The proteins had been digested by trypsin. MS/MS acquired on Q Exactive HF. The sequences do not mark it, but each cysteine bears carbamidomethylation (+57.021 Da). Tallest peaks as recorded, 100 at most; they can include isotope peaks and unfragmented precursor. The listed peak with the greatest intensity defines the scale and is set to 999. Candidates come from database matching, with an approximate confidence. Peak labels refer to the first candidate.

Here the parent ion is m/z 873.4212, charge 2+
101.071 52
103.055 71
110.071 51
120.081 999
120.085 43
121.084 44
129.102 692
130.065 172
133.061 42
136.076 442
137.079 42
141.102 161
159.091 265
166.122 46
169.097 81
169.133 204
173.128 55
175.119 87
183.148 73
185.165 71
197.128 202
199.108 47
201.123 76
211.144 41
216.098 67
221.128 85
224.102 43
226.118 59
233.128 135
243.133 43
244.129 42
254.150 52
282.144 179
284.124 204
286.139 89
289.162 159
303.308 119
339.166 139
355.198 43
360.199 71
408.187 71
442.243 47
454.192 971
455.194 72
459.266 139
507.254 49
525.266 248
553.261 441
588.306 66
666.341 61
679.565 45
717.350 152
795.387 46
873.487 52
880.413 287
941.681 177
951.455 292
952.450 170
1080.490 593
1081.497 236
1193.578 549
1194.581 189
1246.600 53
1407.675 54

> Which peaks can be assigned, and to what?
b5 454.192, y9 1080.490, y10 1193.578, Imm-Y 136.076, b6 553.261, y8 951.455, y7 880.413, a6 525.266, y9 isotope 1081.497, y10 isotope 1194.581, b3 282.144, y8 isotope 952.450, y2 289.162, y6 717.350, y4 459.266, b4 339.166, int. LGD 286.139, y1 175.119, b5 isotope 455.194, y3 360.199, y5 588.306, b7 666.341, y12 1407.675, a3 254.150, Imm-Q 101.071, y4-NH3 442.243, b8 795.387, int. IE 243.133, Imm-Y isotope 137.079

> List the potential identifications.
[-17.0265]-QGLGDVIEAYEEVANR
Confidence in the match: 99%